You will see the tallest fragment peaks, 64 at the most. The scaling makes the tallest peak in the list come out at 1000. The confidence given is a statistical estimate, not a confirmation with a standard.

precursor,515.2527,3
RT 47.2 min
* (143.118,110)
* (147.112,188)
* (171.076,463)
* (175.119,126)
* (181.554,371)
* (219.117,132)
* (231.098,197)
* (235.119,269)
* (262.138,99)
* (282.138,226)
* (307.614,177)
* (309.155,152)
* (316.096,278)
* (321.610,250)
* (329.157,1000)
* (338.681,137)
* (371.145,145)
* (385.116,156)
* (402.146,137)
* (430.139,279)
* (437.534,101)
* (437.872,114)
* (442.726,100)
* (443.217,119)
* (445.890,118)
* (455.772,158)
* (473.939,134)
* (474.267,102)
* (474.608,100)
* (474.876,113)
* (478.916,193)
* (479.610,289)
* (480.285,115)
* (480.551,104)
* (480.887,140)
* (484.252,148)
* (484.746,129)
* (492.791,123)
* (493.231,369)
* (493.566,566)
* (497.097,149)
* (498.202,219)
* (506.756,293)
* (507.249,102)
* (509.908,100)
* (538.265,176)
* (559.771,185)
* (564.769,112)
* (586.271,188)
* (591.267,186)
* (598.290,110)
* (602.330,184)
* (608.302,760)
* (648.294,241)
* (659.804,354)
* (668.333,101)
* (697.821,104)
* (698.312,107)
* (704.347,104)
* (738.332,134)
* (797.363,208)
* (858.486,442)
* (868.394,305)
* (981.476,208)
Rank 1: RD(cam)PHLAC(cam)VAYER (0.40) / (cam)-RDPHLAC(cam)VAYER (0.25)
Same sequence; the site is what is uncertain.
Assigned peaks for the first candidate: 175.119 is y1, 282.138 is b4²⁺, 329.157 is b2, 338.681 is b5²⁺, 538.265 is y4, 559.771 is y9²⁺, 608.302 is y10²⁺, 797.363 is y6, 868.394 is y7, 981.476 is y8

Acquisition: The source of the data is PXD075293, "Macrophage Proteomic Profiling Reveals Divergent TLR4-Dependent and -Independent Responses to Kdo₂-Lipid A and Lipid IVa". This sample is of Mus musculus origin. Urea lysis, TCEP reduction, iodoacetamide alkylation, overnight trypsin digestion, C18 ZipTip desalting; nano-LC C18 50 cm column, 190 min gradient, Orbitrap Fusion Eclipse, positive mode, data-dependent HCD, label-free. Sample conditions: strain: immortalized bone-marrow-derived macrophages (iBMDM); material: cells; genotype: wild type; treatment: Pam3CSK4 priming then transfected Kdo2-lipid A (double stimulation); time: 6 h priming then 24 h transfection. Proteolysis was carried out with trypsin. The technique used to fragment the peptides was HCD.